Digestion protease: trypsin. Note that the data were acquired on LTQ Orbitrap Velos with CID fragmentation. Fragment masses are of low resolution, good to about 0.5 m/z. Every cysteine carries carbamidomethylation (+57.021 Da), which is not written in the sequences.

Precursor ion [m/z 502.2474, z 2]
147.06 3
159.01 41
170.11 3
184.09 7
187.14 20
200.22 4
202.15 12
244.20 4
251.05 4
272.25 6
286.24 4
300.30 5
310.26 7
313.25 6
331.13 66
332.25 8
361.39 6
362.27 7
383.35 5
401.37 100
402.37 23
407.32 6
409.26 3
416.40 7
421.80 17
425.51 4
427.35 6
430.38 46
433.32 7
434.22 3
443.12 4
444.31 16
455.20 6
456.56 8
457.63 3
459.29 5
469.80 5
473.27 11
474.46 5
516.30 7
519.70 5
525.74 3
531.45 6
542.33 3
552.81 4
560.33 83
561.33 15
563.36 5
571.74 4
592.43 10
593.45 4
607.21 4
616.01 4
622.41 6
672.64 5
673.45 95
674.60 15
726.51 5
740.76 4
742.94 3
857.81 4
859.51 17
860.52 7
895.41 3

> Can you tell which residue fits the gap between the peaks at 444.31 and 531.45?
Here the gap is 87.14, a match for serine (S) with its residue mass of 87.03.

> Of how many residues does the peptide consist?
The peptide has 8 residues.

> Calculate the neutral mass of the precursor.
1002.480 Da, where the mass equals 2 times (m/z − 1.00728).

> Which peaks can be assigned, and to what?
310.26 y2, 473.27 y3, 560.33 y4, 673.45 y5, 859.51 y6, 430.38 y6²⁺, 331.13 b3, 444.31 b4, 531.45 b5, 542.33 y4-H2O, 313.25 b3-H2O, 159.01 Imm-W, 474.46 y3 isotope, 561.33 y4 isotope, 674.60 y5 isotope, 860.52 y6 isotope

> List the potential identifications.
SGWISYYK (very high)

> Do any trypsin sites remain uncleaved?
None present.